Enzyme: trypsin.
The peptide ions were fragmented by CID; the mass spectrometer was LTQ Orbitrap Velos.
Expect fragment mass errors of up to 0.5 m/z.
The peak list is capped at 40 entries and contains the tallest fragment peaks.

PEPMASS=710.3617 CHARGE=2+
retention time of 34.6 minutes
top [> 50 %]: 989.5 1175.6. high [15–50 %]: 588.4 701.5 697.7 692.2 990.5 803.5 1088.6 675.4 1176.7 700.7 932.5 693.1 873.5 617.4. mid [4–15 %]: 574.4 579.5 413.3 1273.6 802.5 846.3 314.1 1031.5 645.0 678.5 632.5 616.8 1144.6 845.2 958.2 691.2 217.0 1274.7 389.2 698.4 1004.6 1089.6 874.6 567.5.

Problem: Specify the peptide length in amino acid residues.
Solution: The peptide is 13 residues long.

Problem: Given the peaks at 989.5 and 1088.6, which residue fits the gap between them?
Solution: A gap of 99.1 fits valine (V), residue mass 99.1.

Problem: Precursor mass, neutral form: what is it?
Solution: Multiplying (m/z − 1.00728) by 2 gives a neutral mass of 1418.709 Da.

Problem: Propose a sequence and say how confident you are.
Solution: MISVGEQTGQLEK
Certainty: very high
Close rivals: -

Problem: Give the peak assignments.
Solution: 314.1 [b3-H2O+]; 389.2 [y3+]; 413.3 [b4-H2O+]; 574.4 [y5+]; 579.5 [y11-H2O++]; 588.4 [y11++]; 617.4 [b6+]; 645.0 [y12++]; 675.4 [y6+]; 701.5 [precursor-H2O++]; 803.5 [y7+]; 846.3 [b8+]; 932.5 [y8+]; 989.5 [y9+]; 990.5 [y9+ isotope]; 1031.5 [b10+]; 1088.6 [y10+]; 1089.6 [y10+ isotope]; 1144.6 [b11+]; 1175.6 [y11+]; 1176.7 [y11+ isotope]; 1273.6 [b12+]; 1274.7 [b12+ isotope]

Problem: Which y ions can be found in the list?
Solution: y3, y5, y6, y7, y8, y9, y10, y11 and y12.

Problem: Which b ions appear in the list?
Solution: b6, b8, b10, b11 and b12.

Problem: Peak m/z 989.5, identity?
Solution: The ion observed at m/z 989.5 is y9+. It represents the last 9 residues (GEQTGQLEK), charge 1+.